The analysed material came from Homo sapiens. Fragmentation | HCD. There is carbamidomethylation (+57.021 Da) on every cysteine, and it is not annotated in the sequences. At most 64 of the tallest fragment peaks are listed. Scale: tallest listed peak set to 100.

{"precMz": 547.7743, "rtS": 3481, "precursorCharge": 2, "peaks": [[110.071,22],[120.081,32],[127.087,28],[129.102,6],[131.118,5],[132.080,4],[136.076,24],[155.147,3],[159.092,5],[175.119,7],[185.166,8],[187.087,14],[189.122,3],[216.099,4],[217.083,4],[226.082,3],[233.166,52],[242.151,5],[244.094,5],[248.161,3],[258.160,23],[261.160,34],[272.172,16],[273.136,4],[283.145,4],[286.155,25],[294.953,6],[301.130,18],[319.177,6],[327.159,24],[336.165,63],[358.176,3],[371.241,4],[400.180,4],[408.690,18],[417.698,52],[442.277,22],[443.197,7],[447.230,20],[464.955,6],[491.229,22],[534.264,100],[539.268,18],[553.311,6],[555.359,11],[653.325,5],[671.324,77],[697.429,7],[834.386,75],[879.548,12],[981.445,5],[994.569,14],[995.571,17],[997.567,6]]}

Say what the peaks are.
110.071 [Imm-H]; 120.081 [Imm-F]; 136.076 [Imm-Y]; 175.119 [y(1)+]; 216.099 [internal SQ]; 233.166 [a(2)+]; 261.160 [b(2)+]; 273.136 [internal YH-CO]; 301.130 [internal YH]; 319.177 [y(3)+]; 327.159 [y(6)-H2O++]; 336.165 [y(6)++]; 408.690 [y(7)-H2O++]; 417.698 [y(7)++]; 447.230 [y(4)+]; 491.229 [y(8)++]; 534.264 [y(5)+]; 539.268 [precursor-NH3++]; 671.324 [y(6)+]; 834.386 [y(7)+]; 981.445 [y(8)+]

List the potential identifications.
LFYHSQSGR (confidence 0.99)

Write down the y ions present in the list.
y1, y3, y4, y5, y6, y7 and y8.

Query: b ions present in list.
b2.

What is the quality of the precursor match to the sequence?
Theory gives m/z 547.7725; the error is then +3.2 ppm.

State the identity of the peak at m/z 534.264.
The ion at m/z 534.264 is y(5)+, corresponding to the last 5 residues (SQSGR), charge 1+.